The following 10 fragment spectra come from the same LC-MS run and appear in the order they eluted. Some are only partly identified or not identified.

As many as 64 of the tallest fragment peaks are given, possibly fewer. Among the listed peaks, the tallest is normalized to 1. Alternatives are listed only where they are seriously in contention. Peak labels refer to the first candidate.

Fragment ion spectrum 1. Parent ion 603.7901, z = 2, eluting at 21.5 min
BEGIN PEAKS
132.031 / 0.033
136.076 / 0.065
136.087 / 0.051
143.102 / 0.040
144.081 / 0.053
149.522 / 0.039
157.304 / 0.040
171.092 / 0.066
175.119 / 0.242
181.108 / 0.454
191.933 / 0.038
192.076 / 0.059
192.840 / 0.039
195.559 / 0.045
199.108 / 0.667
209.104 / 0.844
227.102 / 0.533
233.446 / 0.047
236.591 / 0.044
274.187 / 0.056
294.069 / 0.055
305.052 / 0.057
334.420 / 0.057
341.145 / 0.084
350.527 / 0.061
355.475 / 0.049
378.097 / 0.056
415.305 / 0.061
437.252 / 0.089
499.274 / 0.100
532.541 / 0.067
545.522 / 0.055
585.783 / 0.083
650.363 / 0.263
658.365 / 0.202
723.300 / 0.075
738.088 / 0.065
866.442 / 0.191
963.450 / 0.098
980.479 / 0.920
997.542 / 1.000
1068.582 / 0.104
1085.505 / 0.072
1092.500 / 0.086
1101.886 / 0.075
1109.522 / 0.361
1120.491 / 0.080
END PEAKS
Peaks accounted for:
136.08,Imm-Y
175.12,y1
199.11,a2
227.10,b2
274.19,y2
341.15,b3
437.25,y3
650.36,y5
866.44,y7
963.45,y8-17
980.48,y8
1092.50,y9-17
1109.52,y9
Match: PENSENVYVR, confident, 99%
Calculated mass: 1205.5677 Da
Matched intensity: 46%
Bond coverage: 7 of 9
Organism: Candidatus Thiodictyon
Precursor neutral mass: 1205.566 Da

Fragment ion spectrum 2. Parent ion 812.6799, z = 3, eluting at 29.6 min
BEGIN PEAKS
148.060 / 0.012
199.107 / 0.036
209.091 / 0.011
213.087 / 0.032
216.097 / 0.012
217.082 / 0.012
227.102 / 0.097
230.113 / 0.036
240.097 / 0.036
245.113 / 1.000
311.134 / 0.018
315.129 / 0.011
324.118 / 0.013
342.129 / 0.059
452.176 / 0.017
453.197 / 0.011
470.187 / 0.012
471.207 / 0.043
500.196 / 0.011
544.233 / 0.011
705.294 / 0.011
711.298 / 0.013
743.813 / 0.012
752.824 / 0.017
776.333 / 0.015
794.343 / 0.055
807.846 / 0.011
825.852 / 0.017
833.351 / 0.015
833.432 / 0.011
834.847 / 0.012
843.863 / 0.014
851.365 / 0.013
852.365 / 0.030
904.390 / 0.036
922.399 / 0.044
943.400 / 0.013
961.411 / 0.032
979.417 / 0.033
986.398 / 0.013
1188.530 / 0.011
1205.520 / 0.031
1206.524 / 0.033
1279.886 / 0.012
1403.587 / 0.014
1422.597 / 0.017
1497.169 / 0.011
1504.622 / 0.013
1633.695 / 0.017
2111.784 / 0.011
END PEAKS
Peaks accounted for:
148.06,y1
213.09,int(DP)
217.08,int(TD)
227.10,y2-18
230.11,a2
240.10,b2-18
245.11,y2
311.13,b3-18
315.13,int(AQD)
324.12,int(DPE-18)
342.13,int(DPE)
453.20,y4-18
470.19,int(QDPE)
471.21,y4
705.29,b7-18
711.30,b15^2
752.82,b16-18^2
776.33,b8-18
794.34,b8
825.85,b17^2
833.35,b9-18
851.37,b9
852.37,b18-18^2
904.39,b10-18
922.40,b10
961.41,b11-18
979.42,b11
1205.52,b13
1206.52,b13 13C
1403.59,b15-18
1504.62,b16-18
Match: EQAEAHGAGAGPETDTQAQDPEPE isolated at M+1, fairly confident, 90%
Calculated mass: 2434.0157 Da
Matched intensity: 87%
Bond coverage: 10 of 23
Organism: Candidatus Thiodictyon
Precursor neutral mass: 2435.018 Da (M+1 peak)

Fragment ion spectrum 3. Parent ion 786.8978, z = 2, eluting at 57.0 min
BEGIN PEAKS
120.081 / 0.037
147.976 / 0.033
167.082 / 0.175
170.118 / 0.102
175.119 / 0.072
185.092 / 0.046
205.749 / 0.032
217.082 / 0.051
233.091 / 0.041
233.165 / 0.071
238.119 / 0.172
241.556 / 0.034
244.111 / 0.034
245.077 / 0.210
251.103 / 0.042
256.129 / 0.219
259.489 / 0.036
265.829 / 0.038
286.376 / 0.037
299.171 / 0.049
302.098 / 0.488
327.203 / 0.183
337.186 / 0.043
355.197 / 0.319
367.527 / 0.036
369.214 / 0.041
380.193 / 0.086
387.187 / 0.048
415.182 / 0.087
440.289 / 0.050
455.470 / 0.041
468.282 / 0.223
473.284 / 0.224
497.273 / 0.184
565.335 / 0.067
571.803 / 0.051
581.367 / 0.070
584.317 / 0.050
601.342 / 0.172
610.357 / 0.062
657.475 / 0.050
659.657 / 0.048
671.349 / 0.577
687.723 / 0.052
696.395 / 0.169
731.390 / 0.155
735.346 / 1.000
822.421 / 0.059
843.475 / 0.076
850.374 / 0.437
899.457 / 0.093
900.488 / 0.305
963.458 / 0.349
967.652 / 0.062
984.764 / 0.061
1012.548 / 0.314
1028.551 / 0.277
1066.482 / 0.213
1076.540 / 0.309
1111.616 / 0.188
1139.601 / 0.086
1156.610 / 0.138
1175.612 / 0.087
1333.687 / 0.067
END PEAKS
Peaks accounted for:
175.12,y1
238.12,int(APS-18)
256.13,int(APS)
355.20,int(PSAV)
380.19,b5-18
468.28,int(PSAVL)
497.27,b6
581.37,int(PSAVLL)
610.36,b7
671.35,y7-64
735.35,y7
850.37,y8
899.46,y9-64
963.46,y9
1012.55,y10-64
1076.54,y10
1111.62,y11-64
1175.61,y11
1333.69,y13
Match: AAPSAVLLDPTGTM[Oxidation]GR, fairly confident, 90%
Calculated mass: 1571.7977 Da
Matched intensity: 52%
Bond coverage: 7 of 15
Organism: Candidatus Thiodictyon
Precursor neutral mass: 1571.781 Da

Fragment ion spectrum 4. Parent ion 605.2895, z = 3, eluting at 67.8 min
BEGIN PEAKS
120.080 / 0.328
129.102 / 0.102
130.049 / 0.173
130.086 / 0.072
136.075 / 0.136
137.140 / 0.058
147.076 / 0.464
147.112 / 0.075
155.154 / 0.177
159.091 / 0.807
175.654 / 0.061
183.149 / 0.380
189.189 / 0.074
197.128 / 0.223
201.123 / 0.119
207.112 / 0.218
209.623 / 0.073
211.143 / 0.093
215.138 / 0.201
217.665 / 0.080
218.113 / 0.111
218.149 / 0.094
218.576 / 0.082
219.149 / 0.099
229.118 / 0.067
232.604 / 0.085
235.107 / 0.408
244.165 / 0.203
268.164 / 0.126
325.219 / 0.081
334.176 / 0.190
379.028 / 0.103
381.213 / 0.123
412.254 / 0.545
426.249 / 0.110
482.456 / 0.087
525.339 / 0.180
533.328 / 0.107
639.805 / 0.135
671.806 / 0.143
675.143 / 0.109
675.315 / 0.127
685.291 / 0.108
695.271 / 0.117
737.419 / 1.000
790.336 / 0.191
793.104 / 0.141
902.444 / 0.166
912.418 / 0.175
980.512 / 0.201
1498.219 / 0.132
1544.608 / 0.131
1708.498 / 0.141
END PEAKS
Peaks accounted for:
120.08,Imm-F
129.10,y1-18
130.09,y1-17
147.11,y1
201.12,y2-17
215.14,a2
218.15,y2
639.81,y12-64^2
671.81,y12^2
902.44,y8
Match: ELDLTDSHSVM[Oxidation]FFGAK isolated at M+1, leaning, 80%
Precursor neutral mass: 1812.847 Da (M+1 peak)

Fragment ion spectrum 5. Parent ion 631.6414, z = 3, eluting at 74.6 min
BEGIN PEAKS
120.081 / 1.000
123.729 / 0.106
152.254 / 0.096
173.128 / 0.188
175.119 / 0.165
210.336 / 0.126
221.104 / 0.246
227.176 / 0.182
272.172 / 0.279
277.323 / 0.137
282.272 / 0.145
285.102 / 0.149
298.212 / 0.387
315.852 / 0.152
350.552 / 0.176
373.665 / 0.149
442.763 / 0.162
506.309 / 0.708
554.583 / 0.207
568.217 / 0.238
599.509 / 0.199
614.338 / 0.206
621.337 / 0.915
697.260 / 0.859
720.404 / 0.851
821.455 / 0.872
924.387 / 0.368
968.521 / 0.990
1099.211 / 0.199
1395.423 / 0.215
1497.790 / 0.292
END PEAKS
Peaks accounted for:
120.08,Imm-F
175.12,y1
221.10,b2-64
285.10,b2
506.31,y4
568.22,b5
621.34,y5
697.26,b6
720.40,y6
821.46,y7
924.39,b8
968.52,y8
Match: M[Oxidation]HGPEEVQFTVDLFAR isolated at M+1, confident, 98%
Calculated mass: 1890.8934 Da
Matched intensity: 67%
Bond coverage: 9 of 15
Organism: Candidatus Thiodictyon
Precursor neutral mass: 1891.902 Da (M+1 peak)

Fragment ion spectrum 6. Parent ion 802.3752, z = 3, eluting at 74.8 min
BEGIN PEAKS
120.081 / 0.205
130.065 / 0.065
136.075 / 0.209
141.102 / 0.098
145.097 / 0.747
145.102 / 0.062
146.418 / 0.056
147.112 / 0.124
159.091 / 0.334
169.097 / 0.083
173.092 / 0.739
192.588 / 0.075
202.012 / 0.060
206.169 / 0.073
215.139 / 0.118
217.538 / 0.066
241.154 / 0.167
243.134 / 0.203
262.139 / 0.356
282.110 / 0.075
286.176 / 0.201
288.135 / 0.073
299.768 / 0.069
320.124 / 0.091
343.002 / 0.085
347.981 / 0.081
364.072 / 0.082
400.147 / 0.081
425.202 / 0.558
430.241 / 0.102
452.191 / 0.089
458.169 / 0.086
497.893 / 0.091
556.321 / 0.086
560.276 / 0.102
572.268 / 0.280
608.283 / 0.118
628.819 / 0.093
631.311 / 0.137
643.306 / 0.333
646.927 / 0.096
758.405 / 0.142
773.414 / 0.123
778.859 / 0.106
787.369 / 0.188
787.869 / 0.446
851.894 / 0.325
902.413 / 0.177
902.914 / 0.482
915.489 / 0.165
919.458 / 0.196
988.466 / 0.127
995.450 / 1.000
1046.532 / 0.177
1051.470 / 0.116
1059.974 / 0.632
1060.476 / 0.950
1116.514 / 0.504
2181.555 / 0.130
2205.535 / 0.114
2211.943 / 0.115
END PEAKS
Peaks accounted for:
120.08,Imm-F
136.08,Imm-Y
145.10,a2
147.11,y1
159.09,Imm-W
173.09,b2
215.14,int(IE-28)
243.13,int(IE)
262.14,y2
286.18,b3
288.14,int(WT)
425.20,y3
572.27,y4
643.31,y5
778.86,y13-17^2
787.37,y13^2
787.87,y13^2 13C
851.89,y14^2
902.41,y15^2
902.91,y15^2 13C
919.46,y7
995.45,y16^2
1059.97,y17^2
1060.48,y17^2 13C
1116.51,y18^2
Match: TAIEWTEGPNRDDYLAFYDK isolated at M+1, confident, 99%
Calculated mass: 2403.1019 Da
Matched intensity: 73%
Bond coverage: 12 of 19
Organism: Candidatus Thiodictyon
Precursor neutral mass: 2404.104 Da (M+1 peak)

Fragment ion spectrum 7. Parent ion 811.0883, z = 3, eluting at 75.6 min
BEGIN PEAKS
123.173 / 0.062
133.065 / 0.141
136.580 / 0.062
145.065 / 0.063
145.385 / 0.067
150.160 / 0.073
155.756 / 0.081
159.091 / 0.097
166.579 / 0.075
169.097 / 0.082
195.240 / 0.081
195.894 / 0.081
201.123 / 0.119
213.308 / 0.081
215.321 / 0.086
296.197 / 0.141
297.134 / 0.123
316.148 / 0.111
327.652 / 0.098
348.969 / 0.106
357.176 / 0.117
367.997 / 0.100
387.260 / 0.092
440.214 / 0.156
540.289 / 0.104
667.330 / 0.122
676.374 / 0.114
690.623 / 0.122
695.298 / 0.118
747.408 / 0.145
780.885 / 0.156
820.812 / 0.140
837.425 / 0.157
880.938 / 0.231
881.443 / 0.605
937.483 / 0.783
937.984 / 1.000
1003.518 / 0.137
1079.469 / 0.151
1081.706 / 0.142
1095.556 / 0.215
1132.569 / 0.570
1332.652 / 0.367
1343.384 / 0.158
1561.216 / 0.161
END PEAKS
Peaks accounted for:
316.15,int(DTV)
357.18,b4
440.21,b5-18
676.37,y6
747.41,y7
780.89,y16^2
837.43,y17^2
880.94,y18^2
881.44,y18^2 13C
937.48,y19^2
937.98,y19^2 13C
1132.57,y12
1332.65,y14
Match: AGIDTVLSLDLAEGGAAEAQTSGKR isolated at M+1, fairly confident, 90%
Calculated mass: 2429.2398 Da
Matched intensity: 56%
Bond coverage: 9 of 24
Organism: Candidatus Thiodictyon
Precursor neutral mass: 2430.243 Da (M+1 peak)

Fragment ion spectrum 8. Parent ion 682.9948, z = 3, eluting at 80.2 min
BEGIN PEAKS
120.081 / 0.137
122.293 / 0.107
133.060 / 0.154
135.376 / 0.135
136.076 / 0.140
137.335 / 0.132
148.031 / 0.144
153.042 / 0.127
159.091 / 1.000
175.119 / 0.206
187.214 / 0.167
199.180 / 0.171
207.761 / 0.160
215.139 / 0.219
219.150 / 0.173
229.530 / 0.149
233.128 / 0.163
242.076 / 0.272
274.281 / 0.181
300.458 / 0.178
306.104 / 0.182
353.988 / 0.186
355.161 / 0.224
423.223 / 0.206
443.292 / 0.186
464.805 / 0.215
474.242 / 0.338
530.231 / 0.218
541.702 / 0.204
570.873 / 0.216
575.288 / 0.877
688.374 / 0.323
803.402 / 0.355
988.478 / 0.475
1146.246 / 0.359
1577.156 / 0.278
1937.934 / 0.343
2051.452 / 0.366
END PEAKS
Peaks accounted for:
159.09,Imm-W
175.12,y1
215.14,int(LT)
242.08,b3-18
355.16,b4-18
474.24,y4
575.29,y5
688.37,y6
803.40,y7
988.48,y10
Match: DGSLELGAEWGGADLTNGQR isolated at M+1, fairly confident, 90%
Calculated mass: 2044.9450 Da
Matched intensity: 44%
Bond coverage: 6 of 19
Organism: Candidatus Thiodictyon
Precursor neutral mass: 2045.963 Da (M+1 peak)

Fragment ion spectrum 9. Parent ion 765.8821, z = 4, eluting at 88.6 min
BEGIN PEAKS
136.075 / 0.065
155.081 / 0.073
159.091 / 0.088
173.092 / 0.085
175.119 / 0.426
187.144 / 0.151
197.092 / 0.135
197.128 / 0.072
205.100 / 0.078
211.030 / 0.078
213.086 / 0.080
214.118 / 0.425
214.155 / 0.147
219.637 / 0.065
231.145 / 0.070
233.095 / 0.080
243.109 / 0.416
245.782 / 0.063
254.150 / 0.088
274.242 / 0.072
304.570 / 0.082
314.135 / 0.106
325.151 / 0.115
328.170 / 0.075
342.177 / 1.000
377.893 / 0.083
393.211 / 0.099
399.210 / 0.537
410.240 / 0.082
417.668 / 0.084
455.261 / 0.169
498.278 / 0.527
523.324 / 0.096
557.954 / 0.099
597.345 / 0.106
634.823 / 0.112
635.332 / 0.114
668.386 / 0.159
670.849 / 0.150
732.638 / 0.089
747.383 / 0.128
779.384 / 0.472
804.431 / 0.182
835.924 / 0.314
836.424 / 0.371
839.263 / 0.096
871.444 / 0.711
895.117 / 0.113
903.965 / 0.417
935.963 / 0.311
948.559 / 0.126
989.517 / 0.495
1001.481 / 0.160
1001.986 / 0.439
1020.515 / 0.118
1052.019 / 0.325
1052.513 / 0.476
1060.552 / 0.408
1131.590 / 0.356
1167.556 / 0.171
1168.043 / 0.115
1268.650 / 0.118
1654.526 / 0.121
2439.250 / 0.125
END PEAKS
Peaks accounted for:
136.08,Imm-Y
155.08,int(TA-18)
173.09,int(TA)
175.12,y1
197.09,b2-17
205.10,int(TM-28)
214.12,b2
233.10,int(TM)
243.11,int(NQ)
325.15,b3-17
342.18,b3
399.21,y3
455.26,b4
498.28,y4
597.35,y5
634.82,y12^2
668.39,y6
747.38,y15-64^2
779.38,y15^2
835.92,y16^2
836.42,y16^2 13C
871.44,y17^2
903.97,y18-64^2
935.96,y18^2
989.52,y9
1001.48,y19^2
1001.99,y19^2 13C
1060.55,y10
1131.59,y11
1268.65,y12
Match: VNQIGTLTETMEAIAM[Oxidation]AHAAGYTAVVSHR isolated at M+2, confident, 99%
Calculated mass: 3057.5012 Da
Matched intensity: 69%
Bond coverage: 17 of 28
Organism: Candidatus Thiodictyon
Precursor neutral mass: 3059.499 Da (M+2 peak)

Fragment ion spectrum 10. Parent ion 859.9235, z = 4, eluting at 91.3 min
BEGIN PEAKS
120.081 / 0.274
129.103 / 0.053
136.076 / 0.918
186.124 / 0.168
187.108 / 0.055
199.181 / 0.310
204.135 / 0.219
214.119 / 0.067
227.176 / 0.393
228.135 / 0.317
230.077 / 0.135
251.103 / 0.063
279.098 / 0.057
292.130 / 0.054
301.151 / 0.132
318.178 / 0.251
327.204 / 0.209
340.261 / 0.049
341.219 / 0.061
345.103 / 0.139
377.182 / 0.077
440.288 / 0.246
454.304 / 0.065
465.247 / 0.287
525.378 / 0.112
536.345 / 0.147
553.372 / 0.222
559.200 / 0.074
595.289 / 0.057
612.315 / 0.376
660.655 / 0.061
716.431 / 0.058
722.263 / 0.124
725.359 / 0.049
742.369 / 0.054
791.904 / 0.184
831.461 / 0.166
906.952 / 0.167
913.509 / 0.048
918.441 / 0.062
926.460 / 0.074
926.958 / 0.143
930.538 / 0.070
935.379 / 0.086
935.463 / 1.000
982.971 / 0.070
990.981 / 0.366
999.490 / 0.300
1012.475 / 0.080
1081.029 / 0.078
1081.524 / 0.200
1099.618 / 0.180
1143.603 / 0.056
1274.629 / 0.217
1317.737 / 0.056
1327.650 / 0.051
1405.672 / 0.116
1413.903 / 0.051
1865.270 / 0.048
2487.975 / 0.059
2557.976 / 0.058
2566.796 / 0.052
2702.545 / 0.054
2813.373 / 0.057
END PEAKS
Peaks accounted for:
120.08,Imm-F
129.10,y1-18
136.08,Imm-Y
186.12,y2-18
187.11,y2-17
199.18,a2
204.14,y2
214.12,int(NV)
227.18,b2
228.14,int(IN)
230.08,int(DN)
251.10,int(YD-28)
279.10,int(YD)
292.13,int(YQ)
301.15,y3-17
318.18,y3
327.20,int(INV)
340.26,b3
341.22,int(LIN)
345.10,int(DND)
377.18,int(NVY)
440.29,int(LINV)
454.30,b4
465.25,y4
525.38,a5
536.35,b5-17
553.37,b5
595.29,y5-17
612.32,y5
716.43,b6
742.37,y12^2
791.90,y13^2
831.46,b7
906.95,y15^2
913.51,b8-17
926.46,y16-18^2
926.96,y16-17^2
930.54,b8
935.46,y16^2
990.98,y17-17^2
999.49,y17^2
1081.03,y18^2
1081.52,y18^2 13C
1274.63,b11
Match: LLINVYDVDNDYQGTEVRPEQDFVFFNGK isolated at M+2, confident, 99%
Calculated mass: 3433.6467 Da
Matched intensity: 86%
Bond coverage: 17 of 28
Organism: Candidatus Thiodictyon
Precursor neutral mass: 3435.665 Da (M+2 peak)

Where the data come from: Sample: Candidatus Thiodictyon syntrophicum str. Cad16. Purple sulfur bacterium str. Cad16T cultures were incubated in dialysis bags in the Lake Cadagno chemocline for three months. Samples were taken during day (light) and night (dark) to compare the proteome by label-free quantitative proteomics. Recorded for this sample: strain: Cad16T; genome: GCA_002813775.1; material: cells from in situ dialysis bag culture; medium: autotrophic Pfennig's medium II; setting: Lake Cadagno chemocline, in situ. The digesting enzyme was trypsin. Note that the data were acquired on Q Exactive with HCD fragmentation.